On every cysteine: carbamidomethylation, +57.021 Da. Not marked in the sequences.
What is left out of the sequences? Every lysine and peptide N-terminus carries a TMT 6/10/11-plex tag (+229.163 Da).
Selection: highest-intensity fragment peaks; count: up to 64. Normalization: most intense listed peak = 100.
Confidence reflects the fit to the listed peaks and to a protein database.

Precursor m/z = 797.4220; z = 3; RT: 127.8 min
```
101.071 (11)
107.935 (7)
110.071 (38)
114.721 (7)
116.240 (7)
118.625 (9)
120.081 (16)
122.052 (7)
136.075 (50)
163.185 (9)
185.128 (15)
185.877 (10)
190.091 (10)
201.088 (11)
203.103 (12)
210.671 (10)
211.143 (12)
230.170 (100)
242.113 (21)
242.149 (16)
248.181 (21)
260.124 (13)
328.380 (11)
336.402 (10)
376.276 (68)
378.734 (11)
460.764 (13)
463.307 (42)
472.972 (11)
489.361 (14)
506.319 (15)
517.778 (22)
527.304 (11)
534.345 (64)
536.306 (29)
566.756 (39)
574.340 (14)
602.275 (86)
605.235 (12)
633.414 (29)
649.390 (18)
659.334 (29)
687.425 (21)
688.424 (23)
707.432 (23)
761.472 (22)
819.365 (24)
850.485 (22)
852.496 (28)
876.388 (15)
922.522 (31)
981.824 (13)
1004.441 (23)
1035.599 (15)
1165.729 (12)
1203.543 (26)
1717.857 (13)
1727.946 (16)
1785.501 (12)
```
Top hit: NWECGQQALAEIQVASK
Conf.: very strong
Modifications: only the fixed ones
Monoisotopic mass: 2389.2466 Da
Explained intensity: 35%
Cleavages seen: 10 of 16
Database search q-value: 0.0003
From protein: Retinol dehydrogenase 12 (LOC109498222, A0ABI7YF18)
Location: 366-382
Protein's organism: Felis catus
Matched peaks: 376.276 (y1), 463.307 (y2), 534.345 (y3), 633.414 (y4), 761.472 (y5), 659.334 (b3), 819.365 (b4), 876.388 (b5), 1004.441 (b6), 1203.543 (b8), 101.071 (immonium Q), 230.170 (whole tag)

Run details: The sample was taken from Felis catus. Experimental condition: material: kidney medulla. The peptides result from digestion with trypsin. For these measurements the instrument was Orbitrap Fusion Lumos.